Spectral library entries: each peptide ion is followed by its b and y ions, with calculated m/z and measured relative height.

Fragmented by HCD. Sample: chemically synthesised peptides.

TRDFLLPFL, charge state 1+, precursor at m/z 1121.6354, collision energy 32
258.156|19 (b(2));
279.170|13 (y(2));
373.183|50 (b(3));
376.223|58 (y(3));
489.307|22 (y(4));
520.251|15 (b(4));
633.336|40 (b(5));
746.420|100 (b(6));
843.472|5 (b(7));
990.541|21 (b(8));
1020.588|9 (y(8))

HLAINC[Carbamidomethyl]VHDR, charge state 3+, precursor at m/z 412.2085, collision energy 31
175.119|40 (y(1));
214.106|19 (y(3)(2+));
251.150|49 (b(2));
263.640|3 (y(4)(2+));
275.161|9 (b(5)(2+));
290.146|24 (y(2));
322.187|27 (b(3));
343.656|6 (y(5)(2+));
355.176|5 (b(6)(2+));
400.677|16 (y(6)(2+));
427.205|100 (y(3));
435.271|26 (b(4));
457.219|10 (y(7)(2+));
492.738|15 (y(8)(2+));
526.273|31 (y(4));
549.314|27 (b(5));
686.304|22 (y(5));
709.345|13 (b(6));
800.347|39 (y(6));
808.413|2 (b(7));
913.431|8 (y(7));
984.468|3 (y(8))

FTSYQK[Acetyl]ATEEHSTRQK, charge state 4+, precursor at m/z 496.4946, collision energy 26
147.113|8 (y(1));
249.123|15 (b(2));
372.520|3 (y(9)(3+));
396.199|3 (y(10)(3+));
399.195|13 (b(6)(2+));
443.230|8 (y(7)(2+));
452.900|8 (y(11)(3+));
495.587|3 (y(12)(3+));
507.752|12 (y(8)(2+));
549.941|3 (y(13)(3+));
558.276|71 (y(9)(2+));
578.952|10 (y(14)(3+));
593.794|100 (y(10)(2+));
612.634|4 (y(15)(3+));
612.955|4 (b(15)(3+));
627.277|10 (b(5));
678.847|42 (y(11)(2+));
742.876|9 (y(12)(2+));
824.408|3 (y(13)(2+))

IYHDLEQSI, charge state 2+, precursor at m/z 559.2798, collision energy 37
110.071|46 (immonium H);
132.102|73 (y(1));
219.134|65 (y(2));
265.124|3 (b(4)(2+));
277.155|2 (b(2));
347.193|1 (y(3));
386.187|5 (b(6)(2+));
414.214|51 (b(3));
529.241|100 (b(4));
642.325|43 (b(5));
771.367|41 (b(6));
899.426|8 (b(7));
986.458|2 (b(8))